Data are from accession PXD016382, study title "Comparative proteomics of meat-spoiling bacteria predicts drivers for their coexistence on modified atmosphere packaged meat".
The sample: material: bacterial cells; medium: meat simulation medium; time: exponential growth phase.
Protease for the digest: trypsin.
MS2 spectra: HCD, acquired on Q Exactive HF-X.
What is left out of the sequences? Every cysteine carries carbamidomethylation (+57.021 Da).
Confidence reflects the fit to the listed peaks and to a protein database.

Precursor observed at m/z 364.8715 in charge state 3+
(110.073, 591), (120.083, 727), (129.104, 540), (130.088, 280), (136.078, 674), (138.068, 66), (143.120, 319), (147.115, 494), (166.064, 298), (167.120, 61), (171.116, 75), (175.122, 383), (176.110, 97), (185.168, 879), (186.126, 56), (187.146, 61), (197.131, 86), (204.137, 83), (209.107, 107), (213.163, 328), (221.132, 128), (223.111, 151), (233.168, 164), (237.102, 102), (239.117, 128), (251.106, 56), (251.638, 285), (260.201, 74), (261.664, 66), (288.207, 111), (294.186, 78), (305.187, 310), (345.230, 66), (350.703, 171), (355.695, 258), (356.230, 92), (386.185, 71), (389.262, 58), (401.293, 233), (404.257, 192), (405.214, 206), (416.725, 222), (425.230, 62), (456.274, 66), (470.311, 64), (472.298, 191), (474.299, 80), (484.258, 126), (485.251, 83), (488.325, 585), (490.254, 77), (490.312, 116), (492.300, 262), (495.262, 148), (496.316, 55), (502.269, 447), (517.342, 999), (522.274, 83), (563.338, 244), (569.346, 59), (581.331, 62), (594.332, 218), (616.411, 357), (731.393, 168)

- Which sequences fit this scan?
  LFTHVNSFK (almost certain)

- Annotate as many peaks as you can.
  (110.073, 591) Imm-H, (120.083, 727) Imm-F, (129.104, 540) y1-H2O, (130.088, 280) y1-NH3, (136.078, 674) ?, (138.068, 66) ?, (143.120, 319) ?, (147.115, 494) y1, (166.064, 298) ?, (167.120, 61) ?, (171.116, 75) ?, (175.122, 383) ?, (176.110, 97) ?, (185.168, 879) ?, (186.126, 56) ?, (187.146, 61) ?, (197.131, 86) ?, (204.137, 83) ?, (209.107, 107) ?, (213.163, 328) ?, (221.132, 128) ?, (223.111, 151) ?, (233.168, 164) a2, (237.102, 102) ?, (239.117, 128) ?, (251.106, 56) ?, (251.638, 285) ?, (260.201, 74) ?, (261.664, 66) ?, (288.207, 111) ?, (294.186, 78) y2, (305.187, 310) ?, (345.230, 66) ?, (350.703, 171) ?, (355.695, 258) ?, (356.230, 92) ?, (386.185, 71) internal FTH, (389.262, 58) ?, (401.293, 233) ?, (404.257, 192) ?, (405.214, 206) ?, (416.725, 222) y7++, (425.230, 62) ?, (456.274, 66) ?, (470.311, 64) ?, (472.298, 191) ?, (474.299, 80) ?, (484.258, 126) ?, (485.251, 83) ?, (488.325, 585) ?, (490.254, 77) ?, (490.312, 116) ?, (492.300, 262) ?, (495.262, 148) y4, (496.316, 55) ?, (502.269, 447) ?, (517.342, 999) ?, (522.274, 83) ?, (563.338, 244) ?, (569.346, 59) ?, (581.331, 62) ?, (594.332, 218) y5, (616.411, 357) ?, (731.393, 168) y6

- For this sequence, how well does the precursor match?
  The m/z should be 364.8661 in theory, so the error is +14.9 ppm.

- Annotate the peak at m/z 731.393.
  m/z 731.393 is y6: the last 6 residues (HVNSFK), charge 1+.

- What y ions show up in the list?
  y1, y2, y4, y5, y6 and y7.